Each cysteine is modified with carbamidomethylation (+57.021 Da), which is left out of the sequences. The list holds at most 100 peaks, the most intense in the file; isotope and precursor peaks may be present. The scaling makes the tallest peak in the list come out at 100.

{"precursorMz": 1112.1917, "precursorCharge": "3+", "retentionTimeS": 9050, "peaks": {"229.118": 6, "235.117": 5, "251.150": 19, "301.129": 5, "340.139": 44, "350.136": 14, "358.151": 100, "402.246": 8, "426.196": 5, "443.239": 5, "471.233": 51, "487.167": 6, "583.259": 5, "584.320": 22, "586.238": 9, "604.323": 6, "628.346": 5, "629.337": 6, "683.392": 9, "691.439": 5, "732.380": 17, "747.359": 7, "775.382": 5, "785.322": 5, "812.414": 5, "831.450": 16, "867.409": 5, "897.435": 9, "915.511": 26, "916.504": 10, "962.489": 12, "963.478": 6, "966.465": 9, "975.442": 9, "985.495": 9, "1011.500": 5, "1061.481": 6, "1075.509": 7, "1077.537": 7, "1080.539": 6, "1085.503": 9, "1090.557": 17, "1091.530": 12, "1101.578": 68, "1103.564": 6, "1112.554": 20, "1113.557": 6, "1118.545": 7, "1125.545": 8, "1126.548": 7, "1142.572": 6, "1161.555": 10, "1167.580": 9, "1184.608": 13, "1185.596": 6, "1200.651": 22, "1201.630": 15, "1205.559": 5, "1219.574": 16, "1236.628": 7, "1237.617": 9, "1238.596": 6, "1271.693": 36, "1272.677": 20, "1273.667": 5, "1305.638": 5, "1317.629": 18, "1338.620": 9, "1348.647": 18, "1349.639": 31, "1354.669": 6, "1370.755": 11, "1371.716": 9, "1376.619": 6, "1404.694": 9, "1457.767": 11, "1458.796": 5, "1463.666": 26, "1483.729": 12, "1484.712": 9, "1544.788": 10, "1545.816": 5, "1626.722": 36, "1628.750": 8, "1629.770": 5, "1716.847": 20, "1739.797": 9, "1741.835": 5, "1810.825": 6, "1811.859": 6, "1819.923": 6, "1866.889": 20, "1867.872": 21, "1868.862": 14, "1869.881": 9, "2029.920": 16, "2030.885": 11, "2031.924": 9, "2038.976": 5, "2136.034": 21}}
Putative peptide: GYHLIVENSPGHYGALYDEEQMVQMAVQR
Assignment confidence: secure, 99%
Mods: none | Elemental formula: C146H220N40O46S2 | Calculated mass: 3333.5547 Da | Precursor error: -0.4 ppm | Bonds covered: 17 of 28 | Protein match: ANK_REP_REGION domain-containing protein (A0A3Q0KJ74) | Taxon: Schistosoma mansoni | Measured neutral mass: 3333.553 Da | Stretches of unproven order: G1-H3, E7-G11, H12-G14, M25-A26, V27-R29
Marked peaks: 340.139 b3-H2O, 358.151 b3, 402.246 y3, 443.239 a4, 471.233 b4, 583.259 PGHYGA internal, 584.320 b5, 604.323 y5, 683.392 b6, 732.380 y6, 831.450 y7, 962.489 y8, 1075.509 y18-H2O 2+, 1090.557 y9, 1167.580 b11, 1219.574 y10, 1348.647 y11, 1463.666 y12, 1626.722 y13, 1739.797 y14, 1810.825 y15

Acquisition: Sample species: Schistosoma mansoni. Recorded for this sample: material: male posterior third (back end); time: adult, 45 days after mouse infection; sex: male. Enzyme: trypsin.